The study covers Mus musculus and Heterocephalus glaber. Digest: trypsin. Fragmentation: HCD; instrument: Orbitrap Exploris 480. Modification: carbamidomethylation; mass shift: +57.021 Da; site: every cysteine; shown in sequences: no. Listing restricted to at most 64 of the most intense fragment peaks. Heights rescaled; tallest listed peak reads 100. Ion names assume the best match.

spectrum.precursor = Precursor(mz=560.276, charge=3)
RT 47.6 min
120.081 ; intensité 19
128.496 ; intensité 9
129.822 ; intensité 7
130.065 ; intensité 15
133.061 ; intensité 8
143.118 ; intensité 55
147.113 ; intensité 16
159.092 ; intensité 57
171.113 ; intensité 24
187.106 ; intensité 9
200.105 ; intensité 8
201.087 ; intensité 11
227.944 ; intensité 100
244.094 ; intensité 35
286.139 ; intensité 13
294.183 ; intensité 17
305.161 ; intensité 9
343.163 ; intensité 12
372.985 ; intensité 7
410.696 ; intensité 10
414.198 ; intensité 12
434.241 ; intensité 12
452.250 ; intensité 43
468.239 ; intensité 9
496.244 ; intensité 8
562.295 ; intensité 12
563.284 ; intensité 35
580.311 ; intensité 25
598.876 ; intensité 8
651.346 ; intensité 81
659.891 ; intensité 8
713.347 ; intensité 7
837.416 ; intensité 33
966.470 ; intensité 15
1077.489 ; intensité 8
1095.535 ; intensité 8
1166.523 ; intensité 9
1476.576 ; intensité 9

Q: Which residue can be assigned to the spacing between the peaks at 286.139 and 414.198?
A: Taking the difference yields 128.059, in agreement with glutamine (Q), residue mass 128.059.

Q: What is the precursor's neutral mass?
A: A neutral mass of 1677.806 Da follows from (m/z − 1.00728) × 3.

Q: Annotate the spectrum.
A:
mz,ion
147.11,y1 +K
294.18,y2 +F
452.25,y4 +GT
580.31,y5 +Q
651.35,y6 +A
837.42,y7 +W
966.47,y8 +E
171.11,b2 +GL
286.14,b3 +D
414.20,b4 +Q
713.35,b7 +VAE
434.24,y4-18
562.30,y5-18
563.28,y5-17
1077.49,y9-18
496.24,b5-17
143.12,a2
200.11,internal-AQ
201.09,internal-AE
244.09,internal-DQ
343.16,internal-DQV
120.08,Imm-F
159.09,Imm-W

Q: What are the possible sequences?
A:
  GLDQVAEEWAQGTFK, probability 0.99

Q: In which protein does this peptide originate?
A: Argininosuccinate lyase (ASL, A0A0N8ESY0, Heterocephalus glaber), residues 66 to 80; the same sequence is also encoded elsewhere (other genes: 1).

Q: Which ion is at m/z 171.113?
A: m/z 171.113, ion b2, the first 2 residues (GL), charge 1+.

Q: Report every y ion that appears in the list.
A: y1, y2, y4, y5, y6, y7 and y8.

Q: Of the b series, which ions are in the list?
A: b2, b3, b4 and b7.